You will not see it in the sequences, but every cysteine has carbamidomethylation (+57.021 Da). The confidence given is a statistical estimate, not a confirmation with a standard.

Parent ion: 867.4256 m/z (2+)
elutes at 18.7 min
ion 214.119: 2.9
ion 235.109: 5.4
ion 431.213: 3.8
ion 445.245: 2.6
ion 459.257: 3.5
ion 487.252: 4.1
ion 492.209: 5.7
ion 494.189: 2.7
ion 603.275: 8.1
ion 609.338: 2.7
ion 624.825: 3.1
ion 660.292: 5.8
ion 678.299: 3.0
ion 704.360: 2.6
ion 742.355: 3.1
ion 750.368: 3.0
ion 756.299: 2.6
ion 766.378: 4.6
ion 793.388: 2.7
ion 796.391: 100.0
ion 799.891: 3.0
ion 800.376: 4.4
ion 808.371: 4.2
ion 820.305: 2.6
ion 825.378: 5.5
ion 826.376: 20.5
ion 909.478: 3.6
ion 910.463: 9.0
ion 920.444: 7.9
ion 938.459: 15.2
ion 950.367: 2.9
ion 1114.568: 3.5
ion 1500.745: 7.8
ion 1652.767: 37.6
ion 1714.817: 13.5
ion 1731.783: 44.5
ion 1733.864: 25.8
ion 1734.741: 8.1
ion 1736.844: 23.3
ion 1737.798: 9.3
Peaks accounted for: y8 (796.391) | y9 (909.478) | y15++ (750.368) | b2 (235.109) | b7 (678.299) | b8 (825.378) | b9 (938.459) | b6-H2O (603.275) | b7-H2O (660.292) | b9-H2O (920.444) | b11-H2O (1114.568) | a9 (910.463)
Ranked matches:
1. SFVGTEGFIPPDGPGTR (0.90)
Elemental formula: C78H116N20O25 | Precursor mass error: -3.1 ppm | Backbone bonds with an ion: 4 of 16 | Observed mass: 1732.837 Da | Order not fixed by the main ion series: S1-F2, V3-G7, P10-R17

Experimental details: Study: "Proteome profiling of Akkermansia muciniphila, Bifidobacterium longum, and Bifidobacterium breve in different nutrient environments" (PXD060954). Source organism: Akkermansia muciniphila ATCC BAA-835. Sample conditions: strain: ATCC BAA-835; treatment: monoculture; medium: BHI base medium; material: cell pellet; time: 24 h. For digestion, trypsin was used. Acquisition was done on timsTOF Pro.